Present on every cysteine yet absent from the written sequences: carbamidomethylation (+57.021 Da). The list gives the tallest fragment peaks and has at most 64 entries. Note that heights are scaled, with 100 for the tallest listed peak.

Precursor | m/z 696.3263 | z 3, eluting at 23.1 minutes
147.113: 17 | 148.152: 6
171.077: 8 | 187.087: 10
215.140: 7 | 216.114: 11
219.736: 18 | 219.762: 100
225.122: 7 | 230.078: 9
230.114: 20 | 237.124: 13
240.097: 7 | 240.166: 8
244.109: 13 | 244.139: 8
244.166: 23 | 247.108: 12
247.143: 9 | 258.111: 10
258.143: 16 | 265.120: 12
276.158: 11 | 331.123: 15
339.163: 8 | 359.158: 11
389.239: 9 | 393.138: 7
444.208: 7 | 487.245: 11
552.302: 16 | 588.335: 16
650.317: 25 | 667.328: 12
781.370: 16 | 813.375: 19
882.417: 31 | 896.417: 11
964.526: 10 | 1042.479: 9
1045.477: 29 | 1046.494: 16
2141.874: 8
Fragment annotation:
ion	m/z
y7	882.42
y8	1045.48
b5	650.32
b6	813.38
y1	147.11
y6	781.37
y4	552.30
y2-H2O	258.14
TND internal	331.12
y5	667.33
y2	276.16
TQE internal	359.16
b4	487.25
b7-H2O	896.42
b8	1042.48
y3	389.24
NDY internal	393.14
Peptide call: KTQEYYTQYTNDYLEK - very strong, 99%
Mods: none; Calculated mass: 2085.9531 Da; Matched intensity: 41%; Bond coverage: 11 of 15; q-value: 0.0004; Precursor neutral mass: 2085.957 Da; Order not shown by the fragments: K1-E4, T7-Q8

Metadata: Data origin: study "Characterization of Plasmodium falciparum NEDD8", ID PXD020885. Sample organism: Saccharomyces cerevisiae. The sample: strain: BY4741; material: anti-HA immunoprecipitate of cell lysate; genotype: rub1 deletion expressing HA-tagged yeast Rub1; treatment: anti-HA immunoprecipitation; medium: YPD; extract: in-gel tryptic digest. The proteins were cleaved with trypsin. Instrument used: Q Exactive HF. Fragmentation used: HCD.